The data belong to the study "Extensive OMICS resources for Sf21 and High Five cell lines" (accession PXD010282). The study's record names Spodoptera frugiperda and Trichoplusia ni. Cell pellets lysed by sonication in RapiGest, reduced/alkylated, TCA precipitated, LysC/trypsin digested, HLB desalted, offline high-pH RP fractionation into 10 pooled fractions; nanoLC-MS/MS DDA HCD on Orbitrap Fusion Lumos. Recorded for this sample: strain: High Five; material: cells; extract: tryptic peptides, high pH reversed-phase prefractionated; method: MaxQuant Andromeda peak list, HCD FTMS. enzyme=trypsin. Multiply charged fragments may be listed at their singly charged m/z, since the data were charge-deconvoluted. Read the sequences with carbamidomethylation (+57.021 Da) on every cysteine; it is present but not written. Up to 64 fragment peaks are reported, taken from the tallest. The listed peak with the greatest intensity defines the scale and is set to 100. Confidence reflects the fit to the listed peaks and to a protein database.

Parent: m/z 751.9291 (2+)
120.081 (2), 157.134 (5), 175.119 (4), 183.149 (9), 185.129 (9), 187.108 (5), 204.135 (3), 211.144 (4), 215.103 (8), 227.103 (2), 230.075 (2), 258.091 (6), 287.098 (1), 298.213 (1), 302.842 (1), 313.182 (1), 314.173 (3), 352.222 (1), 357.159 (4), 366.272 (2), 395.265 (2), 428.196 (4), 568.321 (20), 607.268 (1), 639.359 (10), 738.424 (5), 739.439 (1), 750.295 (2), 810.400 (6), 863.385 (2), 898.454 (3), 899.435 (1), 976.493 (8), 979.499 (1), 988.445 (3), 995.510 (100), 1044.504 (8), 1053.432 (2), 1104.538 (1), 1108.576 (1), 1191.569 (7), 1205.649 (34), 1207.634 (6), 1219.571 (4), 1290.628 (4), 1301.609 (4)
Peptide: ALLPLPCVAPGPAAR, probability 99%
Molecular formula: C68H115N19O17S
Error: -0.2 ppm
Explained intensity: 70%
Bonds covered: 9 of 14
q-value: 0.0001
From protein: Rac GTPase-activating protein 1-like (LOC113498709, A0A7E5W1X3)
Neutral mass: 1501.844 Da
Order not fixed by the main ion series: A1-L2, P10-A14
Fragment ions:
y(10) 995.510
y(12) 1205.649
y(6) 568.321
y(7) 639.359
b(2) 185.129
int. LP-28 183.149
int. PC 258.091
y(8) 738.424
a(2) 157.134
int. LP 211.144
int. PCVA 428.196
int. PCV 357.159
y(1) 175.119
y(9) 898.454
b(4) 395.265
b(3) 298.213